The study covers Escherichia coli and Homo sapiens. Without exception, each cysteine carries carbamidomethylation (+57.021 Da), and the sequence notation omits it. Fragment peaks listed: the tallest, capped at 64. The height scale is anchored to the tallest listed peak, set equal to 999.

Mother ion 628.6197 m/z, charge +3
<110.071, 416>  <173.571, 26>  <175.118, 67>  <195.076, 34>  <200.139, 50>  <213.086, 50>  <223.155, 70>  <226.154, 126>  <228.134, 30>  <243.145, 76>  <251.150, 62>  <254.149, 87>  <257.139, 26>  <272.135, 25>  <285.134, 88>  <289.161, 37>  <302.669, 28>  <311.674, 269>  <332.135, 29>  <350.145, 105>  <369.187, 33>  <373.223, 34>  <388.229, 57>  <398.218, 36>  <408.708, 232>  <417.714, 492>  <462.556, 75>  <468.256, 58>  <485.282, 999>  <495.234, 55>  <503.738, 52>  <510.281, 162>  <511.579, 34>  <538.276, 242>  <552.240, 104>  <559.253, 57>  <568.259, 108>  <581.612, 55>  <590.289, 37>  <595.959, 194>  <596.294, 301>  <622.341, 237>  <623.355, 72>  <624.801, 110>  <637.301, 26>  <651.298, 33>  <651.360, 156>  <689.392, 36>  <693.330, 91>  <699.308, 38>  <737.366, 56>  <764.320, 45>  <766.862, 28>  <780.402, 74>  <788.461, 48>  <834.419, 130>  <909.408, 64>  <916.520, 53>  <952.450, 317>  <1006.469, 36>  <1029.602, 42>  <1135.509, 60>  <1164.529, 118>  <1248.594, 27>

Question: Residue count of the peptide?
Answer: Residues: 16.

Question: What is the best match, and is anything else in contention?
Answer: AS(+79.97)IFHIEGDPDHPVNR (firm, 99%)

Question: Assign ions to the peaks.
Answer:
y_1+ +R: 175.118
y_2+ +N: 289.161
y_3+ +V: 388.229
y_4+ +P: 485.282
y_4++: 243.145
y_5+ +H: 622.341
y_5++: 311.674
y_6+ +D: 737.366
y_6++: 369.187
y_7+ +P: 834.419
y_7++: 417.714
y_9+ +GD: 1006.469
y_9++: 503.738
y_10+ +E: 1135.509
y_10++: 568.259
y_11+ +I: 1248.594
y_11++: 624.801
y_12++ +H: 693.330
y_13++ +F: 766.862
y_13+++: 511.579
y_2-NH3+: 272.135
y_4-NH3+: 468.256
y_7-H2O++: 408.708
y_10-H2O++: 559.253
b_3-H3PO4+: 254.149
b_5-H3PO4+: 538.276
b_6-H3PO4+: 651.360
b_7-H3PO4+: 780.402
b_9-H3PO4+: 952.450
b_11-H3PO4+: 1164.529
b_12-H3PO4++: 651.298
parent-H3PO4+++: 595.959
internal DP: 213.086
internal HI-CO: 223.155
internal HI: 251.150
internal FH-CO: 257.139
internal FH: 285.134
internal PDH: 350.145
internal IFH: 398.218
immonium H: 110.071
parent-H3PO4+++ 13C: 596.294
y_5+ 13C: 623.355